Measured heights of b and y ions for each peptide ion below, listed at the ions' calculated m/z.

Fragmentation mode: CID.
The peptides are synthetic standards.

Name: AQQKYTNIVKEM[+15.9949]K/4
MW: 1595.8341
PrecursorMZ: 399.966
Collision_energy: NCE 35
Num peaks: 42
147.113 5 y1
147.578 5 y2^2
184.433 5 y4^3
200.103 80 b2
212.099 7 y3^2
217.456 5 y5^3
228.632 12 b4^2
255.151 3 y6^3
276.147 7 y4^2
293.165 11 y7^3
294.148 35 y2
310.164 11 b5^2
325.681 21 y5^2
326.848 15 y8^3
328.162 18 b3
360.687 12 b6^2
381.202 46 y9^3
382.223 87 y6^2
423.191 14 y3
435.238 25 b11^3
439.244 40 y7^2
456.257 11 b4
474.251 14 b8^2
484.250 41 b12^3
489.768 57 y8^2
509.273 49 y12^3
523.785 8 b9^2
551.286 33 y4
571.300 100 y9^2
619.320 4 b5
635.347 13 y10^2
650.354 14 y5
652.354 4 b11^2
699.376 4 y11^2
720.367 1 b6
763.406 2 y12^2
763.438 2 y6
834.410 3 b7
877.481 1 y7
947.495 1 b8
1046.563 1 b9
1141.592 1 y9

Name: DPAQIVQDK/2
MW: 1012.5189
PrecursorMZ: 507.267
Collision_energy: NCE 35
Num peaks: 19
147.113 1 y1
213.087 15 b2
245.137 1 y4^2
262.140 22 y2
284.124 34 b3
365.708 3 y6^2
390.198 35 y3
401.227 20 y7^2
412.183 54 b4
449.753 38 y8^2
489.267 92 y4
525.267 51 b5
602.351 100 y5
624.335 39 b6
730.409 62 y6
752.394 19 b7
801.446 34 y7
867.421 10 b8
898.499 1 y8

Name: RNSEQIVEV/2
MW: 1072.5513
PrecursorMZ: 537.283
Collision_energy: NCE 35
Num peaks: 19
244.117 1 b4^2
247.129 12 y2
271.151 1 b2
308.146 1 b5^2
346.197 6 y3
358.183 1 b3
364.688 3 b6^2
414.222 23 b7^2
459.281 2 y4
478.743 100 b8^2
487.226 2 b4
587.340 1 y5
615.284 4 b5
716.383 1 y6
728.369 18 b6
803.415 1 y7
827.437 49 b7
917.457 1 y8
956.480 8 b8

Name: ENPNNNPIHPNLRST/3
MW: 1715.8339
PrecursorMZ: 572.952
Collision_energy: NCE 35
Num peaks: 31
182.103 1 y3^2
207.098 1 y2
244.093 9 b2
341.146 1 b3
344.193 5 y6^2
363.199 1 y3
412.722 16 y7^2
455.188 1 b4
469.264 2 y8^2
476.283 1 y4
515.739 1 b9^2
517.791 73 y9^2
564.265 2 b10^2
574.812 1 y10^2
590.326 1 y5
621.286 1 b11^2
631.834 17 y11^2
677.829 1 b12^2
683.274 1 b6
687.378 16 y6
688.855 14 y12^2
737.381 100 y13^2
755.879 1 b13^2
780.327 1 b7
794.403 1 y14^2
824.437 8 y7
893.411 1 b8
937.521 1 y8
1030.470 1 b9
1034.574 1 y9
1148.617 1 y10

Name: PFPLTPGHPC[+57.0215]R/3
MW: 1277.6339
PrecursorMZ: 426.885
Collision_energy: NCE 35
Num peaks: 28
168.078 1 y2^2
175.119 1 y1
216.605 1 y3^2
245.128 24 b2
285.134 1 y4^2
313.645 5 y5^2
335.150 1 y2
342.181 2 b3
362.171 3 y6^2
412.695 7 y7^2
424.227 1 b8^2
432.202 2 y3
455.265 1 b4
469.237 2 y8^2
472.753 1 b9^2
517.764 100 y9^2
552.768 1 b10^2
556.313 1 b5
569.261 1 y4
591.298 5 y10^2
626.283 1 y5
653.366 10 b6
710.387 1 b7
723.336 4 y6
824.383 1 y7
847.446 1 b8
937.467 1 y8
944.499 1 b9

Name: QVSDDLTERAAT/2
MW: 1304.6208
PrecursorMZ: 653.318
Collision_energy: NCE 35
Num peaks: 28
191.103 1 y2
228.134 6 b2
262.140 1 y3
315.166 1 b3
324.669 1 y6^2
381.211 1 y7^2
418.241 11 y4
430.193 3 b4
496.238 1 y9^2
522.751 4 b9^2
539.754 1 y10^2
545.220 5 b5
547.283 12 y5
558.270 31 b10^2
589.288 1 y11^2
593.789 100 b11^2
648.331 7 y6
658.304 1 b6
759.352 2 b7
761.415 9 y7
876.442 6 y8
888.395 3 b8
991.469 4 y9
1044.496 4 b9
1078.501 34 y10
1115.533 3 b10
1177.570 1 y11
1186.570 1 b11

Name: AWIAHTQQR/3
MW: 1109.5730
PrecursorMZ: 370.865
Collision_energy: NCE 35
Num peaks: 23
152.092 1 y2^2
175.119 1 y1
216.122 1 y3^2
258.124 25 b2
266.646 1 y4^2
290.156 1 b5^2
303.178 1 y2
335.175 5 y5^2
340.679 1 b6^2
370.694 1 y6^2
371.208 1 b3
404.709 1 b7^2
427.236 100 y7^2
431.236 1 y3
442.245 1 b4
468.738 1 b8^2
520.275 8 y8^2
532.284 3 y4
579.304 1 b5
669.343 1 y5
680.352 1 b6
740.380 1 y6
853.464 1 y7

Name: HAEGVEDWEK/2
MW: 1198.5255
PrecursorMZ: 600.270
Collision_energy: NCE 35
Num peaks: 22
209.103 38 b2
276.155 5 y2
312.143 1 b6^2
338.146 8 b3
353.656 1 y5^2
395.167 2 b4
403.190 1 y6^2
462.235 49 y3
494.236 18 b5
496.222 2 y8^2
527.217 4 b9^2
531.741 2 y9^2
577.262 23 y4
623.278 14 b6
706.304 17 y5
738.305 57 b7
805.373 6 y6
862.394 57 y7
924.385 17 b8
991.437 100 y8
1053.427 35 b9
1062.474 58 y9

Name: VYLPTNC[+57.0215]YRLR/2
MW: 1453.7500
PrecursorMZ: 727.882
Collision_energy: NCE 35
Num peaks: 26
263.139 31 b2
288.203 6 y2
376.223 4 b3
384.203 1 y5^2
441.224 3 y6^2
444.304 3 y3
473.276 2 b4
491.748 2 y7^2
540.274 100 y8^2
574.324 2 b5
584.284 1 b9^2
596.816 63 y9^2
607.367 9 y4
640.826 1 b10^2
678.348 23 y10^2
688.366 4 b6
767.398 6 y5
848.397 2 b7
881.441 4 y6
982.489 5 y7
1011.460 1 b8
1079.542 47 y8
1167.562 11 b9
1192.625 6 y9
1280.646 18 b10
1355.689 1 y10

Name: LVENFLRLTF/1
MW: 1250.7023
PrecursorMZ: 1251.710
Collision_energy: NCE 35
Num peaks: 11
536.319 3 y4
603.314 5 b5
649.403 6 y5
716.398 2 b6
796.472 7 y6
872.499 39 b7
910.515 100 y7
985.583 8 b8
1039.557 2 y8
1086.631 21 b9
1138.625 4 y9

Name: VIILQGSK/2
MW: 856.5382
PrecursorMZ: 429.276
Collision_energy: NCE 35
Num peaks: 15
147.113 1 y1
213.160 33 b2
234.145 1 y2
291.166 3 y3
323.200 3 y6^2
326.244 8 b3
379.742 1 y7^2
419.225 5 y4
439.328 1 b4
532.309 14 y5
567.386 2 b5
624.408 1 b6
645.393 100 y6
711.440 1 b7
758.477 2 y7

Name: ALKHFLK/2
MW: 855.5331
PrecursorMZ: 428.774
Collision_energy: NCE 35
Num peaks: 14
147.113 34 y1
185.128 16 b2
260.197 15 y2
299.179 3 b5^2
313.223 14 b3
336.713 65 y5^2
355.721 15 b6^2
393.255 22 y6^2
450.282 5 b4
544.324 79 y4
597.351 23 b5
672.419 100 y5
710.435 93 b6
785.503 2 y6